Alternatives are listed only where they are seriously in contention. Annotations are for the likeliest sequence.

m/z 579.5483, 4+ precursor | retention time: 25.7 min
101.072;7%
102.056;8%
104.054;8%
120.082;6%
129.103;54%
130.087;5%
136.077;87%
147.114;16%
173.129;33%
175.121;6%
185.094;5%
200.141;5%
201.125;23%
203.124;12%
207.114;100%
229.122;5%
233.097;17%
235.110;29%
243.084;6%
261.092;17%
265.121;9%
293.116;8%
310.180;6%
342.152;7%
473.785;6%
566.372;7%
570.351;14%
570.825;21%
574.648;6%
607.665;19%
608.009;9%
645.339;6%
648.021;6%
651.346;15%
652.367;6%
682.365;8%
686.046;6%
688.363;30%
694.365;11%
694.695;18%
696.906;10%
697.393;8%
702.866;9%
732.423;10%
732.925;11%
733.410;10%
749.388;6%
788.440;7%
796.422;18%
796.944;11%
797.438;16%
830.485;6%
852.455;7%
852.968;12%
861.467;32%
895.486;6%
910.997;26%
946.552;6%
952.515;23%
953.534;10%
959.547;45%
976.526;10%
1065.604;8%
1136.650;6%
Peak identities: 101.072 = imm(Q), 102.056 = imm(E), 104.054 = imm(M), 129.103 = y1-18, 130.087 = y1-17, 136.077 = imm(Y), 147.114 = y1, 200.141 = internal AK, 201.125 = internal VE-28, 207.114 = a2, 229.122 = internal VE, 233.097 = internal EM-28, 235.110 = b2, 243.084 = internal EM-18, 261.092 = internal EM, 265.121 = internal YE-28, 293.116 = internal YE, 310.180 = y2, 566.372 = y4, 574.648 = y15^3+, 607.665 = y16^3+, 651.346 = y17^3+, 694.365 = y18^3+, 694.695 = y18^3+ M+1, 696.906 = y12^2+, 732.423 = y13^2+, 732.925 = y13^2+ M+1, 788.440 = y14-17^2+, 796.422 = y6, 796.944 = y14^2+, 852.455 = y15-18^2+, 852.968 = y15-17^2+, 861.467 = y15^2+, 895.486 = y7, 910.997 = y16^2+, 952.515 = y8, 976.526 = y17^2+, 1065.604 = y9, 1136.650 = y10
Best hit: AYEMVEEAKQALGVDDKKYK (99%)
Modified residues: none
Chemical formula: C102H163N25O34S
Error: +5.4 ppm
Explained intensity: 70%
Backbone bonds with an ion: 15 of 19
From protein: CRISPR type III-B/RAMP module-associated protein Cmr5 (DEACI_0429, A0A8S0WHN3)
Position in protein: 20-39
Taxon: Acididesulfobacillus acetoxydans

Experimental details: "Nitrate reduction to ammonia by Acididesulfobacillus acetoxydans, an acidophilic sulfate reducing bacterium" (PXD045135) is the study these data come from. The sample derives from Acididesulfobacillus acetoxydans. Sample conditions: strain: DSM 29876; material: cells; medium: anoxic basal medium with glycerol and yeast extract; time: mid-exponential phase; treatment: sulfate as electron acceptor (20 mM sulfate). The digesting enzyme was trypsin. Instrument: Orbitrap Exploris 480, HCD.